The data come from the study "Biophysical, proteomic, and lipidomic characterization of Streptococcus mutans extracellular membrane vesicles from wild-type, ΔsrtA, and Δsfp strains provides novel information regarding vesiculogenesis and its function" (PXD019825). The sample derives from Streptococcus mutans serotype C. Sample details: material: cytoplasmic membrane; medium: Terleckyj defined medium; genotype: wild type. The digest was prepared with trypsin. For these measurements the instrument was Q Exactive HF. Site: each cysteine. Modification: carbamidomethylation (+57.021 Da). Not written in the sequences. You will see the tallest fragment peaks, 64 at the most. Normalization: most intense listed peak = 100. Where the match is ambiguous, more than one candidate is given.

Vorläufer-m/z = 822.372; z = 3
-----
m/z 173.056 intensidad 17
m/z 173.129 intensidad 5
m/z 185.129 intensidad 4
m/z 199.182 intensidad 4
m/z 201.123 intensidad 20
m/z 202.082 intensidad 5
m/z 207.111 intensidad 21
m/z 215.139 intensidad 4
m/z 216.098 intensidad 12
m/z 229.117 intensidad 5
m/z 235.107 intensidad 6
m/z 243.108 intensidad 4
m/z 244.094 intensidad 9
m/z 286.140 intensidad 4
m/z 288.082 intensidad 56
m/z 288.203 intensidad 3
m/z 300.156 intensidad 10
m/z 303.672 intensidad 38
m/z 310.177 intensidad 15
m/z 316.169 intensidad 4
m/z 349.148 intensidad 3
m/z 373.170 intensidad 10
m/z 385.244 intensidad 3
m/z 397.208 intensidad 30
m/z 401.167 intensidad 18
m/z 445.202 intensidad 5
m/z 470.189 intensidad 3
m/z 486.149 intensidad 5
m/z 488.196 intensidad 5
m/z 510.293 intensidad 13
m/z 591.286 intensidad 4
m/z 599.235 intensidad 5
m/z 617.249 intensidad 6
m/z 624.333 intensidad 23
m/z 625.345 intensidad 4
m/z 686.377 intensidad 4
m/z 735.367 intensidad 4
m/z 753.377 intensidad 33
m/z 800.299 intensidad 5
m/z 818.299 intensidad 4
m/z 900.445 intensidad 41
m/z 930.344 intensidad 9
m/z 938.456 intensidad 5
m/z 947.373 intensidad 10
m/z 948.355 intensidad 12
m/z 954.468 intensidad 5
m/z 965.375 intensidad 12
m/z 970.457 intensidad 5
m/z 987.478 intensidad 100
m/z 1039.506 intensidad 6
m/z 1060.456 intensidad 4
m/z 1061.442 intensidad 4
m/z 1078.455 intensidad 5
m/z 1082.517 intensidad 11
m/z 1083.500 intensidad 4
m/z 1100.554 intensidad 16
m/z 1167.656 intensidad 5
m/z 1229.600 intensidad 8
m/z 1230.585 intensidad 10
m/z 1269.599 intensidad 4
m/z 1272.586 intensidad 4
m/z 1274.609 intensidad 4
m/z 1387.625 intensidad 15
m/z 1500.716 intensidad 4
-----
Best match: DGDLSENSFLDGDISFENLSYK
Probability correct: 99%
Theoretical neutral mass: 2464.0918 Da
Intensity explained: 82%
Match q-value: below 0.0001
Organism: Streptococcus mutans
Precursor neutral mass: 2464.094 Da
Order not shown by the fragments: D1-G2, N7-F9, G12-D13, Y21-K22
Annotated peaks:
m/z 310.177: y_2
m/z 397.208: y_3
m/z 510.293: y_4
m/z 624.333: y_5
m/z 753.377: y_6
m/z 900.445: y_7
m/z 987.478: y_8
m/z 1100.554: y_9
m/z 1272.586: y_11
m/z 1387.625: y_12
m/z 1500.716: y_13
m/z 173.056: b_2
m/z 288.082: b_3
m/z 401.167: b_4
m/z 488.196: b_5
m/z 617.249: b_6
m/z 965.375: b_9
m/z 1078.455: b_10
m/z 303.672: y_5-H2O^2+
m/z 735.367: y_6-H2O
m/z 970.457: y_8-NH3
m/z 470.189: b_5-H2O
m/z 599.235: b_6-H2O
m/z 800.299: b_8-H2O
m/z 947.373: b_9-H2O
m/z 948.355: b_9-NH3
m/z 1060.456: b_10-H2O
m/z 1061.442: b_10-NH3
m/z 373.170: a_4
m/z 173.129: internal LS-CO
m/z 201.123: internal LS
m/z 202.082: internal NS
m/z 207.111: internal SF-CO
m/z 216.098: internal EN-CO
m/z 229.117: internal DL
m/z 235.107: internal SF
m/z 244.094: internal EN
m/z 286.140: internal GDL
m/z 349.148: internal NSF